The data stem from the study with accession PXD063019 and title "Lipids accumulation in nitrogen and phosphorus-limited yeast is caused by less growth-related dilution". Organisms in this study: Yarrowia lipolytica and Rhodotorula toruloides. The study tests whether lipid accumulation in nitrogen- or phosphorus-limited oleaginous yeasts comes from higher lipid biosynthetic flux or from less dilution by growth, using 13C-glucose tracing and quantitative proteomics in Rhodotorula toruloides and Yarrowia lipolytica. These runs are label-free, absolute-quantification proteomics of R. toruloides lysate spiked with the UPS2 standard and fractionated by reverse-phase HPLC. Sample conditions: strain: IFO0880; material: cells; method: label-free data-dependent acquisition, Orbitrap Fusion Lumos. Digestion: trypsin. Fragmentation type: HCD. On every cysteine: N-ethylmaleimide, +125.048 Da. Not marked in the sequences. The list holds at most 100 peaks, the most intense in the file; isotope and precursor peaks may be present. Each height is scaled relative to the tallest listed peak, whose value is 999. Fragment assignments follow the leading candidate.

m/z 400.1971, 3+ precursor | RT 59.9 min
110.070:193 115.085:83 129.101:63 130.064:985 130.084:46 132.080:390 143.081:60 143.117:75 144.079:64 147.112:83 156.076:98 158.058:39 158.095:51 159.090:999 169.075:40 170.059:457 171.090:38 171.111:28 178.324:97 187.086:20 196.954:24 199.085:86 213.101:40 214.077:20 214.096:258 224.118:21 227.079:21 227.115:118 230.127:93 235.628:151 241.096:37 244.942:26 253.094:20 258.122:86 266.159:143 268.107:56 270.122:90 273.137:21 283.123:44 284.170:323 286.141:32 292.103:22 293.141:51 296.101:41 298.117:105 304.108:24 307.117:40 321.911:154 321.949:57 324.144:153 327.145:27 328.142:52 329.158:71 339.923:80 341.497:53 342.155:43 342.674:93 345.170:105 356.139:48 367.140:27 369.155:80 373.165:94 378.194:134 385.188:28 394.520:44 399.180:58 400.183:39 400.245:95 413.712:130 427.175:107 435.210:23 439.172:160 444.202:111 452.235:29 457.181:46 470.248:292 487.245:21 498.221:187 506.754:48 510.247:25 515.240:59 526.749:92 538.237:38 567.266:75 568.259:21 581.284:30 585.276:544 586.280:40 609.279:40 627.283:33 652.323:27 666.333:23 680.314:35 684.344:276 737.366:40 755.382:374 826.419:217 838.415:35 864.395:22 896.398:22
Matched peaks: 147.112 = y1+ | 284.170 = y2+ | 470.248 = y3+ | 235.628 = y3++ | 585.276 = y4+ | 293.141 = y4++ | 684.344 = y5+ | 342.674 = y5++ | 755.382 = y6+ | 378.194 = y6++ | 826.419 = y7+ | 413.712 = y7++ | 506.754 = y8++ | 373.165 = b2+ | 444.202 = b3+ | 515.240 = b4+ | 129.101 = y1-H2O+ | 130.084 = y1-NH3+ | 266.159 = y2-H2O+ | 452.235 = y3-H2O+ | 227.115 = y3-NH3++ | 567.266 = y4-H2O+ | 666.333 = y5-H2O+ | 737.366 = y6-H2O+ | 345.170 = a2+ | 487.245 = a4+ | 394.520 = prec-NH3+++ | 115.085 = AA-CO internal | 143.081 = AA internal | 143.117 = AV-CO internal | 171.111 = AV internal | 230.127 = WA-CO internal | 258.122 = WA internal | 286.141 = AVD internal | 324.144 = WH internal | 329.158 = WAA internal | 439.172 = DWH internal | 538.237 = VDWH internal | 110.070 = imm. H | 159.090 = imm. W | 586.280 = y4+ 13C
ID: WWAAVDWHK
ID confidence: secure, 99%
Modified residues: none
Intensity explained: 54%
Backbone bonds with an ion: 8 of 8
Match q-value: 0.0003
Protein match: Manganese superoxide dismutase (FGENESH: predicted gene_12.191, A0A0K3CNV9)
Location: 319-327
Stretches of unproven order: none